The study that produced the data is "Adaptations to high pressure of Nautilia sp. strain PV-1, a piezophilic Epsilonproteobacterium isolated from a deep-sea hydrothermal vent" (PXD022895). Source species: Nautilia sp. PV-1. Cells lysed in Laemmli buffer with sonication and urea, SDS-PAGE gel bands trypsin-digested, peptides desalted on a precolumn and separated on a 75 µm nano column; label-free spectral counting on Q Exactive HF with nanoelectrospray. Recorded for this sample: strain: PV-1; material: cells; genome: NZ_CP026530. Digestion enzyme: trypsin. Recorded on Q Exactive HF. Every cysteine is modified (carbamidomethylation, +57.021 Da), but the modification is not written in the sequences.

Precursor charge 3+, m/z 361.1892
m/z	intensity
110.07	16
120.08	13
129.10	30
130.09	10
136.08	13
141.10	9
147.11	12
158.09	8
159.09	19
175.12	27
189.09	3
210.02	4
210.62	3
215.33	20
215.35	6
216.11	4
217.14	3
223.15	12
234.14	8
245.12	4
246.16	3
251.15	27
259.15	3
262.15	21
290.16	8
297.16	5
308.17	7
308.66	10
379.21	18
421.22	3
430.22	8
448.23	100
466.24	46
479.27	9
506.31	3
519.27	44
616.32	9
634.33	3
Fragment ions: y1 175.12 | y2 262.15 | y3 448.23 | y4 519.27 | y5 616.32 | y5^2 308.66 | b2 251.15 | b3 308.17 | b4 379.21 | b5 466.24 | b7 634.33 | y1-NH3 158.09 | y2-NH3 245.12 | y3-H2O 430.22 | y3-NH3^2 216.11 | b3-H2O 290.16 | a2 223.15 | H immonium 110.07 | W immonium 159.09
Ranking:
  HLGASPAWSR - 0.99
PTMs: none | Formula: C48H72N16O13 | Calculated mass: 1080.5465 Da | Matched intensity: 71% | Cleavages seen: 8 of 9 | Source protein: Valine--tRNA ligase (valS, B9L9C7)